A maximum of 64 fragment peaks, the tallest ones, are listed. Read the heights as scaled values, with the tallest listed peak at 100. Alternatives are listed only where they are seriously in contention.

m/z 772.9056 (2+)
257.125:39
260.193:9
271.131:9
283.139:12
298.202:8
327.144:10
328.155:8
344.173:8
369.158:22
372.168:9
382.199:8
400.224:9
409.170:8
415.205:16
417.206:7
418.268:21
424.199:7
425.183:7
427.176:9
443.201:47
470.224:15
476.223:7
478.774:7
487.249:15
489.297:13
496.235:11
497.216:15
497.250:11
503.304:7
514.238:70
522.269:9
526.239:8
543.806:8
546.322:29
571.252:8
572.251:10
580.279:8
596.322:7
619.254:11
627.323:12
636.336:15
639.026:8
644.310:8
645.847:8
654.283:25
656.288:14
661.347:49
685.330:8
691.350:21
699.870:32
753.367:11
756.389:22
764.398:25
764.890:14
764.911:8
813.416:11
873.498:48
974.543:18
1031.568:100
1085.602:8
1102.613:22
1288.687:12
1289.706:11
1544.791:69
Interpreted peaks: 260.193 [y2] | 418.268 [y4] | 489.297 [y5] | 546.322 [y6] | 661.347 [y7] | 873.498 [y9] | 974.543 [y10] | 1031.568 [y11] | 1102.613 [y12] | 1288.687 [y13] | 257.125 [b3] | 443.201 [b4] | 514.238 [b5] | 571.252 [b6] | 644.310 [y7-17] | 478.774 [y10-18(2+)] | 636.336 [y13-17(2+)] | 699.870 [y14-18(2+)] | 425.183 [b4-18] | 496.235 [b5-18] | 497.216 [b5-17] | 654.283 [b7-18] | 753.367 [b8-18] | 415.205 [a4] | 764.398 [precursor-17(2+)] | 1544.791 [precursor]
Best candidate: AGQWAGTVLN[Deamidated]GAGTLK (high, 99%)
Modifications: deamidation on N10
Chemical formula: C68H109N19O22
Theoretical neutral mass: 1543.7995 Da
From protein: Outer membrane autotransporter barrel domain protein (Amuc_1283, B2URM3)
Protein positions: 2004-2019
Stretches of unproven order: A1-Q3, V8-L9, G13-T14, L15-K16

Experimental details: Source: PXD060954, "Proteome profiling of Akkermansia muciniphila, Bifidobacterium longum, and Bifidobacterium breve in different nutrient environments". The biological source of the sample is Akkermansia muciniphila ATCC BAA-835. Conditions of this sample: strain: ATCC BAA-835; treatment: monoculture; medium: BHI base medium; material: cell pellet; time: 24 h. The sample was digested using trypsin. Instrument of acquisition: timsTOF Pro.